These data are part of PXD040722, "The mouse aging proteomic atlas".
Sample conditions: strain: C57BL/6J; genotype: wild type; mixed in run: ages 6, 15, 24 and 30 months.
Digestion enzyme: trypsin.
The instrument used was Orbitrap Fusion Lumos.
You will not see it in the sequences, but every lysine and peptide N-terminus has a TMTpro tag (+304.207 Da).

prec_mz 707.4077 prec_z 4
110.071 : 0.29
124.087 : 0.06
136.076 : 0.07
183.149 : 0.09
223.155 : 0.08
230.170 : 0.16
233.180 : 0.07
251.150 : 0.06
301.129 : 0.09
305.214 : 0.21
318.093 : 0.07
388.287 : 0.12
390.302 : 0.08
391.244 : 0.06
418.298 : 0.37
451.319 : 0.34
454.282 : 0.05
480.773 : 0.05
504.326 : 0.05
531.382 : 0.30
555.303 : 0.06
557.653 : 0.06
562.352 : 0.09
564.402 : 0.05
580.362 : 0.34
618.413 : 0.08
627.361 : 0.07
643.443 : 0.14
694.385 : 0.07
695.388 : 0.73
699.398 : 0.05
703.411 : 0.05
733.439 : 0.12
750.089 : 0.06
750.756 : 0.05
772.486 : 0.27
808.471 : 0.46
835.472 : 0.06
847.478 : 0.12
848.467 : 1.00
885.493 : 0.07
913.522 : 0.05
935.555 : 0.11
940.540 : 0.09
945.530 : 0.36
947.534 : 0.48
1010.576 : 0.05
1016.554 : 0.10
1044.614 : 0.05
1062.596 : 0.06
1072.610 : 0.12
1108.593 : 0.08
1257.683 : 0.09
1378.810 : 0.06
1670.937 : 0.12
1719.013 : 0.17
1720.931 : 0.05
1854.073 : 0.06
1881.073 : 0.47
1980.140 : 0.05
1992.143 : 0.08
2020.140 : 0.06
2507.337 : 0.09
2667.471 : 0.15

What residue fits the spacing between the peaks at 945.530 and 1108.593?
A gap of 163.063 fits tyrosine (Y), residue mass 163.063.

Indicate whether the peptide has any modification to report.
Modifications to report: none.

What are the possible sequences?
ILSDDVPIKEYHIDEK, probability 99%

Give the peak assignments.
848.467 is b5; 695.388 is y3; 947.534 is b6; 808.471 is y4; 418.298 is b1; 945.530 is y5; 580.362 is y2; 451.319 is y1; 531.382 is b2; 110.071 is immonium H; 772.486 is internal-PIKE; 305.214 is cleaved tag; 1719.013 is b10; 643.443 is internal-PIK; 733.439 is b4; 1072.610 is internal-PIKEYH; 935.555 is internal-PIKEY; 940.540 is y10^2+; 301.129 is internal-YH; 562.352 is y2-18; 618.413 is b3; 1108.593 is y6; 390.302 is a1; 223.155 is internal-HI-28; 627.361 is y10^3+; 318.093 is internal-SDD; 136.076 is immonium Y; 251.150 is internal-HI; 835.472 is y8^2+

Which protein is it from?
UV excision repair protein RAD23 homolog A (Rad23a, P54726), residues 54 to 69.